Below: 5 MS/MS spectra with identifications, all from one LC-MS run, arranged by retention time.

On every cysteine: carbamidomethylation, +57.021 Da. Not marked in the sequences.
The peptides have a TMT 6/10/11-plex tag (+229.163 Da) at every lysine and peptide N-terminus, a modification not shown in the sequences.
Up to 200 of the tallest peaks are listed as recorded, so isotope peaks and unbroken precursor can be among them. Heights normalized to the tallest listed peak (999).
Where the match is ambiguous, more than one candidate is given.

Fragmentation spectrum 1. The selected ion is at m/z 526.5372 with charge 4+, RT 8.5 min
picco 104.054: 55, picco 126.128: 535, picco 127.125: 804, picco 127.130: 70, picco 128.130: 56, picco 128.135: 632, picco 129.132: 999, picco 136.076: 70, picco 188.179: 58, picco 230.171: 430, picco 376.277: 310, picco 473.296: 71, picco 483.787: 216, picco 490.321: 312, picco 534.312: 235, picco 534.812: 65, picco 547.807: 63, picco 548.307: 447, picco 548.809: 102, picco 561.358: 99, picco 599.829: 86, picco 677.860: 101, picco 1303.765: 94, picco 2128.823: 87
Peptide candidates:
* SKYEEMQTSANK (confidence 99%)
Order not shown by the fragments: S1-E4, M6-Q7, T8-S9
Matched peaks: immonium M = 104.054 | tag reporter = 126.128 | tag reporter = 127.125 | tag reporter = 127.130 | tag reporter = 128.130 | tag reporter = 128.135 | tag reporter = 129.132 | immonium Y = 136.076 | whole tag = 230.171 | y1 = 376.277 | y2-NH3 = 473.296 | b4(2+) = 483.787 | y2 = 490.321 | b5(2+) = 548.307 | b5(2+) 13C = 548.809 | y3 = 561.358 | b7(2+) = 677.860

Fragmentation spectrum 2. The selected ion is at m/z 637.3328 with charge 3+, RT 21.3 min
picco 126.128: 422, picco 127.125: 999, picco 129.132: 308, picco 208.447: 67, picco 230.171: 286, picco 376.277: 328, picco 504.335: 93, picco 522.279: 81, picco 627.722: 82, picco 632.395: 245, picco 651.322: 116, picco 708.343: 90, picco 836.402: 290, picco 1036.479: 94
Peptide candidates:
* YEEGQAELEGAQK (confidence 99%)
Order not shown by the fragments: Y1-E2, A6-E7, L8-E9, G10-A11
Matched peaks: tag reporter = 126.128 | tag reporter = 127.125 | tag reporter = 129.132 | whole tag = 230.171 | y1 = 376.277 | y2 = 504.335 | b2 = 522.279 | y4 = 632.395 | b3 = 651.322 | b4 = 708.343 | b5 = 836.402 | b7 = 1036.479

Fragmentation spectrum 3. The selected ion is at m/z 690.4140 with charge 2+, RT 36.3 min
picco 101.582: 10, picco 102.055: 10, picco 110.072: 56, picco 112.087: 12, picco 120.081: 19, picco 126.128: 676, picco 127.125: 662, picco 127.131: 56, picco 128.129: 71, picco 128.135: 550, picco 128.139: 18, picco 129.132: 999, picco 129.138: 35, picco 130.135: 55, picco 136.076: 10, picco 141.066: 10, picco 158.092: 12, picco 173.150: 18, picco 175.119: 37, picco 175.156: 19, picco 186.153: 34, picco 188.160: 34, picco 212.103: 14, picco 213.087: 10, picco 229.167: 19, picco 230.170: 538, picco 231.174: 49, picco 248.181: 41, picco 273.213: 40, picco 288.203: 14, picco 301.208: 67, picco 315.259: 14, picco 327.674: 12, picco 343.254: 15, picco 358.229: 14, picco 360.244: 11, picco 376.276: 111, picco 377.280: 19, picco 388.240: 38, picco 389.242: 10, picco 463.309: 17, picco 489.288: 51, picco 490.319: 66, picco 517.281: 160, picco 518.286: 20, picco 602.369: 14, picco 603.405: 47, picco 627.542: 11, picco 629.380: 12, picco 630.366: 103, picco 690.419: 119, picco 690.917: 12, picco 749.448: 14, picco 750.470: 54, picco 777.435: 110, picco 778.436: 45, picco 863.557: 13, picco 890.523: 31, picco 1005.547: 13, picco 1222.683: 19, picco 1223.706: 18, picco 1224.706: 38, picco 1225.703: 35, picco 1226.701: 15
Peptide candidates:
* ASEIFINK (confidence 99%)
Order not shown by the fragments: none
Matched peaks: immonium E = 102.055 | immonium F = 120.081 | tag reporter = 126.128 | tag reporter = 127.125 | tag reporter = 127.131 | tag reporter = 128.129 | tag reporter = 128.135 | tag reporter = 128.139 | tag reporter = 129.132 | tag reporter = 129.138 | tag reporter = 130.135 | whole tag = 230.170 | whole tag 13C = 231.174 | a1 = 273.213 | b1 = 301.208 | a2 = 360.244 | y1 = 376.276 | y1 13C = 377.280 | b2 = 388.240 | b2 13C = 389.242 | a3 = 489.288 | y2 = 490.319 | b3 = 517.281 | b3 13C = 518.286 | a4 = 602.369 | y3 = 603.405 | b4 = 630.366 | p(2+) = 690.419 | p(2+) 13C = 690.917 | y4 = 750.470 | b5 = 777.435 | b5 13C = 778.436 | y5 = 863.557 | b6 = 890.523

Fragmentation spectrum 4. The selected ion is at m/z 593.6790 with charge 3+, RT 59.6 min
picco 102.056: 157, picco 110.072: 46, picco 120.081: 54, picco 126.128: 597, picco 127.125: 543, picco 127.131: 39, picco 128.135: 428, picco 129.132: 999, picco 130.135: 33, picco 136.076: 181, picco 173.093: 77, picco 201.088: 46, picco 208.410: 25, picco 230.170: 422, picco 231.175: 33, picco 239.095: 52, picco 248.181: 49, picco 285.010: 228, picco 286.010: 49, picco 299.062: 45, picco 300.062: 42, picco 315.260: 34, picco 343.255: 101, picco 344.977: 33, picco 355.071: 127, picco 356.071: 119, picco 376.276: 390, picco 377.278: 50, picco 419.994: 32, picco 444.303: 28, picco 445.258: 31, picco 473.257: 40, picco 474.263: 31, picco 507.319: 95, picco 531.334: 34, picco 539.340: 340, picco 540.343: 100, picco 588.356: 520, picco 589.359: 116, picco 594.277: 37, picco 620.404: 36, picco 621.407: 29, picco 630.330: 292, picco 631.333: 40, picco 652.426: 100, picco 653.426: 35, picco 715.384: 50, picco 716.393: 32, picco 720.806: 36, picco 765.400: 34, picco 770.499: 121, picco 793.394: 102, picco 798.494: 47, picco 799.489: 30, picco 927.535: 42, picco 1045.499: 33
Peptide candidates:
* ITSGPLEAELYK (confidence 99%)
Order not shown by the fragments: P5-L6, A8-E9
Matched peaks: immonium E = 102.056 | tag reporter = 126.128 | tag reporter = 127.125 | tag reporter = 127.131 | tag reporter = 128.135 | tag reporter = 129.132 | tag reporter = 130.135 | immonium Y = 136.076 | EA-CO internal = 173.093 | EA internal = 201.088 | whole tag = 230.170 | whole tag 13C = 231.175 | a1 = 315.260 | b1 = 343.255 | y1 = 376.276 | y1 13C = 377.278 | b2 = 444.303 | b3 = 531.334 | y2 = 539.340 | y2 13C = 540.343 | b4 = 588.356 | b4 13C = 589.359 | y3 = 652.426 | y3 13C = 653.426 | a6 = 770.499 | b6 = 798.494 | b7 = 927.535

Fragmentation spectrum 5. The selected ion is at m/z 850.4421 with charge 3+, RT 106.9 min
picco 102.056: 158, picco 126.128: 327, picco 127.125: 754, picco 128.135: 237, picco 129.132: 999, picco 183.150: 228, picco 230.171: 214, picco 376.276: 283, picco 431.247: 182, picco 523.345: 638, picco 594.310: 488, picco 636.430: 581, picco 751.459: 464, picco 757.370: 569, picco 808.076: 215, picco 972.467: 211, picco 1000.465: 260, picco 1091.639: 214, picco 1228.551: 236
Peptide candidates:
* NSYYGGESASITPLEDLFK (confidence 90%)
Order not shown by the fragments: N1-S2, G5-E7, S8-E15
Matched peaks: immonium E = 102.056 | tag reporter = 126.128 | tag reporter = 127.125 | tag reporter = 128.135 | tag reporter = 129.132 | whole tag = 230.171 | y1 = 376.276 | b2 = 431.247 | y2 = 523.345 | b3 = 594.310 | y3 = 636.430 | y4 = 751.459 | b4 = 757.370 | a7 = 972.467 | b7 = 1000.465 | b10-NH3 = 1228.551

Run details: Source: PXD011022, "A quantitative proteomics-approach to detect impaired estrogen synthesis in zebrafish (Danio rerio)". The sample was sourced from Danio rerio. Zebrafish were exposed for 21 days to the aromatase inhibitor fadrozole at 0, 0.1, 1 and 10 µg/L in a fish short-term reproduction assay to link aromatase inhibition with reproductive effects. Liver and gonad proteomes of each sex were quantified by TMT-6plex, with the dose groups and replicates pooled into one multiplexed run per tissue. Tissue homogenized in urea/thiourea/CHAPS/TEAB; TCEP reduction, iodoacetamide alkylation, overnight trypsin digestion; TMT-6plex labelling and pooling; nanoLC gradient 5–95% acetonitrile, data-dependent acquisition on Q Exactive. The sample: material: testis; time: 21 days exposure. Digestion protease: trypsin. These spectra were measured on Q Exactive.